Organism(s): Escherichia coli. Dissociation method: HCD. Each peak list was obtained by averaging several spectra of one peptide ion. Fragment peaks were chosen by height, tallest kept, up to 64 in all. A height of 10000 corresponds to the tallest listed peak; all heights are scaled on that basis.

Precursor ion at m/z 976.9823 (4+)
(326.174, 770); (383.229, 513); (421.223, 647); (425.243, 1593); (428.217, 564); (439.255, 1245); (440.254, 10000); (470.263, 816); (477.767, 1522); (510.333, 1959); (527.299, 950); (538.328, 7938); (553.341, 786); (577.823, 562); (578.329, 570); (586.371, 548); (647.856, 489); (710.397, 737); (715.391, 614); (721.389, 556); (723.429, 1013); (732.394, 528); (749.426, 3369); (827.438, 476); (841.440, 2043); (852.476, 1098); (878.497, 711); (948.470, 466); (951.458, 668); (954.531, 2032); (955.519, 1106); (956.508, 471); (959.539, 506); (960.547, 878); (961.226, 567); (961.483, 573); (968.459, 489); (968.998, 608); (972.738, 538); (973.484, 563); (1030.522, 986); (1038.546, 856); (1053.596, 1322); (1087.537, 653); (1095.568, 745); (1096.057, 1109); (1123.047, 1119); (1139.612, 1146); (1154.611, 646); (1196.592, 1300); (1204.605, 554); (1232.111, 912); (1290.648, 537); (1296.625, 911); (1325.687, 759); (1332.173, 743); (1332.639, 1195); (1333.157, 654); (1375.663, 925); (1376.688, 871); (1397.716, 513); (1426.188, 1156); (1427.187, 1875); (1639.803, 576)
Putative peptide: LRPSGAAGMLVTSAEAFADYQKN(+0.98)EAWTWEHQALVR
Est. probability: 90%
Modifications: deamidation on N23; Calculated monoisotopic mass: 3903.9003 Da; Share of listed intensity explained: 31%; Bonds covered: 14 of 34; Protein match: Bifunctional glutamine synthetase adenylyltransferase/adenylyl-removing enzyme (glnE, P30870); Species: Escherichia coli; Stretches of unproven order: L1-G8, A14-E15, A16-D19, Y20-A25, Q31-R35
Assignments: 586.371 is y5, 723.429 is y6, 852.476 is y7, 1038.546 is y8, 1139.612 is y9, 1325.687 is y10, 1030.522 is y16 2+, 1332.639 is y22 2+, 951.458 is y24 3+, 710.397 is b8, 841.440 is b9, 421.223 is b9 2+, 954.531 is b10, 477.767 is b10 2+, 1053.596 is b11, 527.299 is b11 2+, 577.823 is b12 2+, 721.389 is b15 2+, 1290.648 is b25 2+, 647.856 is b14-H2O 2+, 972.738 is prec-NH3 4+, 578.329 is b12 2+ isotope, 955.519 is b10 isotope, 956.508 is b10 2nd isotope, 1333.157 is y22 2+ isotope